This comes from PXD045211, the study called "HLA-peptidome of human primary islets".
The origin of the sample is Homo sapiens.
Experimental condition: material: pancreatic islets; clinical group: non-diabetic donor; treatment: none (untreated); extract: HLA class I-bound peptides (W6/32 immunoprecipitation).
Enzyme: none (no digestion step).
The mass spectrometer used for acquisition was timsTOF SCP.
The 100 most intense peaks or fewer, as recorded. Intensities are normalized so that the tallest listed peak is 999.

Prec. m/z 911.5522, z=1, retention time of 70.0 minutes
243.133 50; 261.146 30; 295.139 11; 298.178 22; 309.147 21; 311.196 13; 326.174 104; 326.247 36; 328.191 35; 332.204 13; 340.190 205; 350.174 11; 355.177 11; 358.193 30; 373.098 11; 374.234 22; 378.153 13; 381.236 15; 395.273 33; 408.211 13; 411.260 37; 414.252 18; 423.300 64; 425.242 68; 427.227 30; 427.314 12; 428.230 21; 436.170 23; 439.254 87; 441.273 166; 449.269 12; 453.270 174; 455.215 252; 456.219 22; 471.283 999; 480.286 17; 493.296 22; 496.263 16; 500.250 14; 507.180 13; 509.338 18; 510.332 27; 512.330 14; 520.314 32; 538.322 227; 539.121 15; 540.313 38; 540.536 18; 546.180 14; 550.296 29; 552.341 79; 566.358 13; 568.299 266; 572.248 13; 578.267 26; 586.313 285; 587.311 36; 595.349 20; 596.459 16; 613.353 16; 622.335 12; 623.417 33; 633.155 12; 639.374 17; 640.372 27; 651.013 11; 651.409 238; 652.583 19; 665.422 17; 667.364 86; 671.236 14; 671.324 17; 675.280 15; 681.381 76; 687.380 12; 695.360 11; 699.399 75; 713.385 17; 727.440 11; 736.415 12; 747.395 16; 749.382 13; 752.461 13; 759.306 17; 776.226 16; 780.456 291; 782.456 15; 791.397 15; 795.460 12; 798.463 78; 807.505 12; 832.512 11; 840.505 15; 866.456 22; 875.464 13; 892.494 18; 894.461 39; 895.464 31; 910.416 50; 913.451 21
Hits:
1. IVIDPLEL: almost certain
Modifications: none
Chemical formula: C43H74N8O13
Backbone bonds with an ion: 7 of 7
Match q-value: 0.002
Protein match: E3 ubiquitin-protein ligase RNF123 (RNF123, Q5XPI4)
Location: 626-633
Organism: Homo sapiens
Stretches of unproven order: none
Fragment ions: 243.133 (y2-H2O) | 261.146 (y2) | 326.174 (internal IDP) | 326.247 (b3) | 328.191 (internal VID) | 340.190 (internal PLE) | 374.234 (y3) | 425.242 (internal VIDP) | 439.254 (internal IDPL) | 441.273 (b4) | 453.270 (y4-H2O) | 455.215 (internal DPLE) | 456.219 (internal DPLE iso1) | 471.283 (y4) | 510.332 (a5) | 520.314 (b5-H2O) | 538.322 (b5) | 568.299 (y5-H2O) | 586.313 (y5) | 587.311 (y5 iso1) | 623.417 (a6) | 651.409 (b6) | 681.381 (y6-H2O) | 699.399 (y6) | 752.461 (a7) | 780.456 (b7) | 798.463 (y7)